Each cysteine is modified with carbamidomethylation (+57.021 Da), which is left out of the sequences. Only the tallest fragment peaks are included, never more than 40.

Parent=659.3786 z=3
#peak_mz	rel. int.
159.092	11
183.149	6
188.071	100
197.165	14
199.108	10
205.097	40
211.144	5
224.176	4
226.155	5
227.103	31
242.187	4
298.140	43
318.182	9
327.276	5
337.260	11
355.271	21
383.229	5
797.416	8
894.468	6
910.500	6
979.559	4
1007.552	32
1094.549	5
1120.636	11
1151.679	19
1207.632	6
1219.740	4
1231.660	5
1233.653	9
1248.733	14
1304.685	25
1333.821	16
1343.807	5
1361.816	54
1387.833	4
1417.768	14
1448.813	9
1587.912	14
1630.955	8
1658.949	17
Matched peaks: 1361.816: b13; 298.140: int PEA; 205.097: y1; 355.271: b3; 1151.679: b11; 1658.949: b16; 1333.821: a13; 1248.733: b12; 1587.912: b15; 337.260: b3-H2O; 159.092: imm. W; 318.182: y2; 1630.955: a16; 327.276: a3; 1343.807: b13-H2O; 242.187: b2; 224.176: b2-H2O
Peptide call: KLLPKAKGGEEPLPEAIW (very likely)
PTMs: none; Calculated monoisotopic mass: 1975.1142 Da; Mass error: -0.1 ppm; Cleavages seen: 8 of 17; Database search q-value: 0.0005; From protein: Probable citrate synthase, mitochondrial (cts-1, P34575); Position in protein: 105-122; Taxon: Caenorhabditis elegans; Peptide ends: one end was not made by the enzyme

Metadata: The sample originates from Caenorhabditis elegans. The sample: strain: syp-4::ha(ie29); gfp::cosa-1(meIs8); genotype: HA-tagged SYP-4, GFP-tagged COSA-1; material: meiotic nuclei from germline; time: young adult (48 hours after L1); medium: peptone-enriched nematode growth medium with E. coli OP50; treatment: bait: anti-HA antibody (SYP-4::HA); extract: anti-HA immunoprecipitation, in-gel digestion. The protease here was chymotrypsin.